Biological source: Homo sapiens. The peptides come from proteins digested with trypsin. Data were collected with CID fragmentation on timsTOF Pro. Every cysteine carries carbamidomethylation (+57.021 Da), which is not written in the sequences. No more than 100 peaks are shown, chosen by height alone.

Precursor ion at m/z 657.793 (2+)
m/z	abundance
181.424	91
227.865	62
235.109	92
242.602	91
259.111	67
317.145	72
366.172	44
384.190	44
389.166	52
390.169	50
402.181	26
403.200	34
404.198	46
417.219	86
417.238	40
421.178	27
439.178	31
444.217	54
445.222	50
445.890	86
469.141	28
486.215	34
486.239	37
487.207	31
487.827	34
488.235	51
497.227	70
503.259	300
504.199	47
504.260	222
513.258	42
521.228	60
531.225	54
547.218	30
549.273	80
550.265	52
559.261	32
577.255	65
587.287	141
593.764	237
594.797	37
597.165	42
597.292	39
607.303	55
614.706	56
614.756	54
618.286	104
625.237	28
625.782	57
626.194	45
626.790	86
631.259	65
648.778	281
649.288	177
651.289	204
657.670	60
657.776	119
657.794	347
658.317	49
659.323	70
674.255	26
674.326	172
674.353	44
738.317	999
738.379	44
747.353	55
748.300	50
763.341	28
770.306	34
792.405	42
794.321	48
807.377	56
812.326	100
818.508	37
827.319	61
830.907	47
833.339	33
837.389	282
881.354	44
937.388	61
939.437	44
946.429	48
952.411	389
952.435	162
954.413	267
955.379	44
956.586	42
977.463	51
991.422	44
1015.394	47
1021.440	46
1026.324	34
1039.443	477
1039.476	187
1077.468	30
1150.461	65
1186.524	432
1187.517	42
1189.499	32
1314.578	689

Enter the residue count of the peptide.
14 amino acid residues.

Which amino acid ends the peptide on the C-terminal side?
Arginine, written R.

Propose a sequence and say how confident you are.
{"GAFSS[Formyl]VSM[Oxidation]SGGAGR": "probable, 90%"}

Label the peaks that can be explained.
417.219,y5
651.289,y7
738.317,y8
837.389,y9
952.411,y10
1039.443,y11
1186.524,y12
593.764,y12^2
577.255,b6
955.379,b10
486.239,y6-H2O
587.287,y7-CH4SO
317.145,y7-H2O^2
1021.440,y11-H2O
648.778,parent-H2O^2
1314.578,parent
235.109,internal-FS
389.166,internal-SS[Formyl]VS
1187.517,y12 isotope

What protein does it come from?
Keratin, type II cytoskeletal 4 (KRT4, P19013), residues 28 to 41.

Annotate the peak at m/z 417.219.
The ion observed at m/z 417.219 is y5. It represents the last 5 residues (GGAGR), charge 1+.